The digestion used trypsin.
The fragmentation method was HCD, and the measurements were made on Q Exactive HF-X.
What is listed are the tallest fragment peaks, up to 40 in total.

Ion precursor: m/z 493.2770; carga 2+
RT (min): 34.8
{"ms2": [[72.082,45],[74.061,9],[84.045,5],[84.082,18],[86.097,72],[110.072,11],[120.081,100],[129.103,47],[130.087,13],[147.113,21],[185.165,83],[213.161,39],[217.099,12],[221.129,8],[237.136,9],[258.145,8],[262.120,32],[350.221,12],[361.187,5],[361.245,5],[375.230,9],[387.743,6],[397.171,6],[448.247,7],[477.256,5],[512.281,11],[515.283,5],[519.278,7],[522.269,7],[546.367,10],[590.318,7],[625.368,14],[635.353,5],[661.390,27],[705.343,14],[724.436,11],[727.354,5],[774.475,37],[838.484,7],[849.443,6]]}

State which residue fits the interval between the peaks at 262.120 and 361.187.
The gap comes to 99.067. The residue that fits is valine (V), residue mass 99.068.

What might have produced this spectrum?
1. FNVLHVEK (firm, 99%)

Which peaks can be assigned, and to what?
| m/z | ion |
|---|---|
| 72.08 | imm(V) |
| 84.05 | imm(E-H2O) |
| 84.08 | imm(K-NH3) |
| 86.10 | imm(L/I) |
| 110.07 | imm(H) |
| 120.08 | imm(F) |
| 129.10 | y1-H2O |
| 130.09 | y1-NH3 |
| 147.11 | y1 |
| 185.17 | internal VL-CO |
| 213.16 | internal VL |
| 237.14 | internal HV |
| 258.15 | y2-H2O |
| 262.12 | b2 |
| 350.22 | internal VLH |
| 361.19 | b3 |
| 375.23 | y3 |
| 512.28 | y4 |
| 625.37 | y5 |
| 724.44 | y6 |
| 838.48 | y7 |

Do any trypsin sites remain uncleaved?
Zero.

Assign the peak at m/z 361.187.
The peak at m/z 361.187 comes from b3, that is, the first 3 residues (FNV), charge 1+.